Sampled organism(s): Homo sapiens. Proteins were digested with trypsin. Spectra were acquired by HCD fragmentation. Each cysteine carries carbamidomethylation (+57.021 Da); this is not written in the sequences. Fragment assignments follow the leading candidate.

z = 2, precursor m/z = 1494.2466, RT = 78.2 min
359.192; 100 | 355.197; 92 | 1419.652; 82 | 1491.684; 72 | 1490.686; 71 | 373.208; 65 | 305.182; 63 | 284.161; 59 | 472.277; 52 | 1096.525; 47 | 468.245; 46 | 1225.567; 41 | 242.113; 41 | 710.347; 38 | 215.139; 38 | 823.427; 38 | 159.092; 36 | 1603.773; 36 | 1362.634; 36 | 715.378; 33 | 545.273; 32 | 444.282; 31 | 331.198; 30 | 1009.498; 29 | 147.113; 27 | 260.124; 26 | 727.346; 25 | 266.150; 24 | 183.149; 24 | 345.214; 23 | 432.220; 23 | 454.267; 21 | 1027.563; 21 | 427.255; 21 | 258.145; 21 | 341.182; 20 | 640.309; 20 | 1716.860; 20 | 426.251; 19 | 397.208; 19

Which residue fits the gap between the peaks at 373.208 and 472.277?
Subtraction gives 99.069, which matches the residue mass of valine (V) (99.068).

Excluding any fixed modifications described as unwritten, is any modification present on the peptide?
Nope.

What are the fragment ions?
y1 +K (147.113) | y3 +SA (305.182) | y4 +Y (468.245) | y6 +NQ (710.347) | y7 +L (823.427) | y9 +GE (1009.498) | y10 +S (1096.525) | y11 +E (1225.567) | y12 +H (1362.634) | y13 +G (1419.652) | y14 +A (1490.686) | y15 +I (1603.773) | y16 +I (1716.860) | b2 +IT (215.139) | b4 +SA (373.208) | b5 +V (472.277) | b7 +WG (715.378) | b3-H2O (284.161) | b4-H2O (355.197) | b5-H2O (454.267) | a4 (345.214) | a5 (444.282) | int(TSA-H2O) (242.113) | int(SAV) (258.145) | int(TSA) (260.124) | int(TSAV) (359.192) | int(PLGE) (397.208) | immonium W (159.092) | y14 isotope (1491.684)

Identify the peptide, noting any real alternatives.
ITSAVWGPLGECIIAGHESGELNQYSAK, firm, 99%